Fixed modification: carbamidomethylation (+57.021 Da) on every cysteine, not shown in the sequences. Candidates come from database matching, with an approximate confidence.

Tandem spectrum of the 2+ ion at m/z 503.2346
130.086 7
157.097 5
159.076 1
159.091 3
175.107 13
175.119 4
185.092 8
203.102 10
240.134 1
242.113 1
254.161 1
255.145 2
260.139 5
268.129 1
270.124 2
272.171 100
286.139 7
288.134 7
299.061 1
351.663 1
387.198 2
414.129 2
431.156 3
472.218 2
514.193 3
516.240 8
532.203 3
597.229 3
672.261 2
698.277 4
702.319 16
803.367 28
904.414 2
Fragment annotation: 175.119 -> y1 +R, 272.171 -> y2 +P, 387.198 -> y3 +D, 516.240 -> y4 +E, 702.319 -> y5 +W, 351.663 -> y5 2+, 803.367 -> y6 +T, 904.414 -> y7 +T, 203.102 -> b2 +TT, 254.161 -> y2-H2O, 255.145 -> y2-NH3, 185.092 -> b2-H2O, 286.139 -> b3-H2O, 472.218 -> b4-H2O, 175.107 -> a2, 260.139 -> TW-CO internal, 270.124 -> TW-H2O internal, 288.134 -> TW internal, 431.156 -> WED internal, 532.203 -> TWED internal, 159.091 -> immonium W
Candidates, best first: {"TTTWEDPR": "confident"}
Modifications: none; Molecular formula: C43H64N12O16; Calculated mass: 1004.4563 Da; Precursor error: -1.7 ppm; Bonds covered: 7 of 7; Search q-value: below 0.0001; Precursor neutral mass: 1004.455 Da; Residues whose order the peaks leave open: none

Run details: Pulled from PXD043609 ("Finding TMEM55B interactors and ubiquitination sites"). The sample derives from Homo sapiens. Sample conditions: strain: U2OS; material: cells; genotype: overexpression of TMEM55B-GFP; extract: GFP immunoprecipitation, gel bands. Enzymatic digestion was performed using trypsin. Spectra were recorded on Orbitrap Fusion Lumos using HCD fragmentation.